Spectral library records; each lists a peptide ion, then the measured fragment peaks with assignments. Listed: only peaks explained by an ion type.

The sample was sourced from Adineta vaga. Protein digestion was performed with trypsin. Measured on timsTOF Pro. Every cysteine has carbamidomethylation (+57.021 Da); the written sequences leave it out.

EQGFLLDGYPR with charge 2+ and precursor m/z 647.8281
240.098	10	b(2)-H2O
272.172	13	y(2)
297.121	15	b(3)-H2O
315.128	10	b(3)
333.155	7	QGF internal
492.257	50	y(4)
557.279	7	b(5)-H2O
607.286	54	y(5)
639.308	12	parent-NH3++
720.370	100	y(6)
833.446	74	y(7)
980.531	11	y(8)
1037.547	48	y(9)
Confidence: 0.99

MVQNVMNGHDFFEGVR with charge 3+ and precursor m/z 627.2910
203.121	18	a(2)
243.108	13	QN internal
331.211	28	y(3)
359.179	12	b(3)
441.246	16	VQNV internal
460.254	17	y(4)
473.220	12	b(4)
503.742	18	y(8)++
532.257	16	y(9)++
532.753	19	y(9)++ M+1
580.765	11	y(10)-NH3++
589.273	35	y(10)++
589.777	42	y(10)++ M+1
607.322	68	y(5)
645.785	8	y(11)-H2O++
646.283	25	y(11)-NH3++
654.795	67	y(11)++
655.293	84	y(11)++ M+1
695.815	10	y(12)-NH3++
704.328	32	y(12)++
752.843	13	y(13)-NH3++
754.389	65	y(6)
761.352	85	y(13)++
816.374	35	y(14)-H2O++
816.870	100	y(14)-NH3++
825.377	87	y(14)++
869.418	85	y(7)
874.911	38	y(15)++
1063.498	32	y(9)
1177.537	26	y(10)
1178.540	30	y(10) M+1
1308.585	13	y(11)
1309.586	17	y(11) M+1
Confidence: 0.99

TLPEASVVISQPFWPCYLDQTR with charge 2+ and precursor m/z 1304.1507
385.172	12	PEAS internal
519.256	10	y(4)
599.301	31	b(6)
632.330	12	y(5)
680.363	63	b(7)-H2O
698.368	23	b(7)
779.424	33	b(8)-H2O
797.437	75	b(8)
892.516	28	b(9)-H2O
910.526	69	b(9)
955.415	8	y(7)
997.548	14	b(10)
998.557	17	b(10) M+1
1052.485	100	y(8)
1107.599	42	b(11)-H2O
1125.620	62	b(11)
1188.564	13	y(20)-NH3++
1197.081	65	y(20)++
1238.578	12	y(9)
1295.636	44	parent-NH3++
1482.682	45	y(11)
Confidence: 0.99